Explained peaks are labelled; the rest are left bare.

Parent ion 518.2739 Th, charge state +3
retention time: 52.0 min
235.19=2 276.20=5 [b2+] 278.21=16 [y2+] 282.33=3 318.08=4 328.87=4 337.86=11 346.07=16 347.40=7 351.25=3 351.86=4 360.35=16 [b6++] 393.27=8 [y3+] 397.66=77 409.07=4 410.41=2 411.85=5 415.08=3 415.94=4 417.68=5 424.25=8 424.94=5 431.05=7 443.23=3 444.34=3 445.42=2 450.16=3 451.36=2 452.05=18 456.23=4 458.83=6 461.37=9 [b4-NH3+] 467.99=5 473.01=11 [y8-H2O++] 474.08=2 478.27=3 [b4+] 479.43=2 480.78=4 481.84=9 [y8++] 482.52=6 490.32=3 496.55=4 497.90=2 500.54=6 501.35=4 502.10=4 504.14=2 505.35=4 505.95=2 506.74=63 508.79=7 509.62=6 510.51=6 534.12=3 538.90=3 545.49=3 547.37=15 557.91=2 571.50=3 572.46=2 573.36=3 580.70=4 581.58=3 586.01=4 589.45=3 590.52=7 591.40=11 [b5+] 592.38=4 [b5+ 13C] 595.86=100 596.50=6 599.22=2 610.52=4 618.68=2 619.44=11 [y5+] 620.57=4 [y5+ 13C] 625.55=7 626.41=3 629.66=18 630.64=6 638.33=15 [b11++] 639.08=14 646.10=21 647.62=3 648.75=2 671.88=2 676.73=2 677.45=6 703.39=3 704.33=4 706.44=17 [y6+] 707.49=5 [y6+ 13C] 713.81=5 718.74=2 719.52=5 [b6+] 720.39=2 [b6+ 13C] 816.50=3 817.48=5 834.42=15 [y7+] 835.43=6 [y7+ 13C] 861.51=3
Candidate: FKDSIQQSLLDMK, 0.99
Modified residues: none; Molecular formula: C68H113N17O22S; Calculated mass: 1551.7967 Da; Mass error: +2.1 ppm; Intensity explained: 22%; Bond coverage: 8 of 12; Observed mass: 1551.800 Da

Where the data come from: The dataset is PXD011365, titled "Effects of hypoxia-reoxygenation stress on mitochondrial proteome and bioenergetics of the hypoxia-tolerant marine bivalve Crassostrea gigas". Sample: Magallana gigas. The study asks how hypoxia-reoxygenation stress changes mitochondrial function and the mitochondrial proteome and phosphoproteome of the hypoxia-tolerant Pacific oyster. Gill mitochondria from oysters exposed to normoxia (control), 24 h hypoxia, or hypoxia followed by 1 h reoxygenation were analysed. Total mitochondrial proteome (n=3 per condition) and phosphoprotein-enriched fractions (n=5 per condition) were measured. Experimental condition: material: gill mitochondria. Peptides were generated by digestion with trypsin. Note that fragmentation was by CID. Fragments were measured at unit resolution, so match them within 0.5 m/z.